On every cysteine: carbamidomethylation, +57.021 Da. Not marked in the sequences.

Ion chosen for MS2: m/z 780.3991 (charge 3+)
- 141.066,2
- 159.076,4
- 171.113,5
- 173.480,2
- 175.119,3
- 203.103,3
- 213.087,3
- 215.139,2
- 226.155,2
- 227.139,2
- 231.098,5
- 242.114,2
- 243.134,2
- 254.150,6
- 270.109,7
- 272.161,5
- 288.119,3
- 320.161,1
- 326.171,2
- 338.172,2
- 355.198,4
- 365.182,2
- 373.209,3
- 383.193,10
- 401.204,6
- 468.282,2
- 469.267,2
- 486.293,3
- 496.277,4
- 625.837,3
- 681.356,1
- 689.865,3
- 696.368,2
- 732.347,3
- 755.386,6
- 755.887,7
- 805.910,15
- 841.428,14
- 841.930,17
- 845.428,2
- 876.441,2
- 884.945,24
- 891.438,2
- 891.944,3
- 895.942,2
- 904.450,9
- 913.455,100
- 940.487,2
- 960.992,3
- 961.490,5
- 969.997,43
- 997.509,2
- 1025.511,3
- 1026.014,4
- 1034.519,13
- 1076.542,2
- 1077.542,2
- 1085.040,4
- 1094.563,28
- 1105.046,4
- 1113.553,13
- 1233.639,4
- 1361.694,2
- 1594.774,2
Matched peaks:
y1 +R: 175.12
y8^2: 496.28
y14^2: 884.95
y15^2 +G: 913.46
b3 +TDA: 288.12
b4 +L: 401.20
b16^2: 891.94
b17^2 +R: 970.00
b18^2 +E: 1034.52
y14-NH3^2: 876.44
y15-H2O^2: 904.45
b3-H2O: 270.11
b4-H2O: 383.19
b17-H2O^2: 960.99
b17-NH3^2: 961.49
b18-H2O^2: 1025.51
b18-NH3^2: 1026.01
a4: 373.21
int GT-H2O: 141.07
int GT: 159.08
int LG: 171.11
int TI: 215.14
int GTI-H2O: 254.15
int GTI: 272.16
Putative peptide: TDALLGEFRMDVGTIYREPR
How sure: 0.90
Molecular formula: C102H163N29O32S
Precursor mass error: +0.6 ppm
Share of listed intensity explained: 60%
Bond coverage: 9 of 19
Protein: Dysferlin (DYSF, O75923)
Position in protein: 294-313
Protein's organism: Homo sapiens
Neutral mass: 2338.175 Da
Order not shown by the fragments: T1-A3, E7-V12, G13-Y16

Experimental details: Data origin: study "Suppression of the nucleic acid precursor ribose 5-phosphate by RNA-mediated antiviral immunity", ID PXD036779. The sample derives from Homo sapiens. Recorded for this sample: strain: HEK293 (PKR suppressed); material: cells; time: 48 h after transfection; extract: GFP-Trap pull-down, tryptic digest. Proteins were cut into peptides with trypsin. Data acquired on Orbitrap Fusion.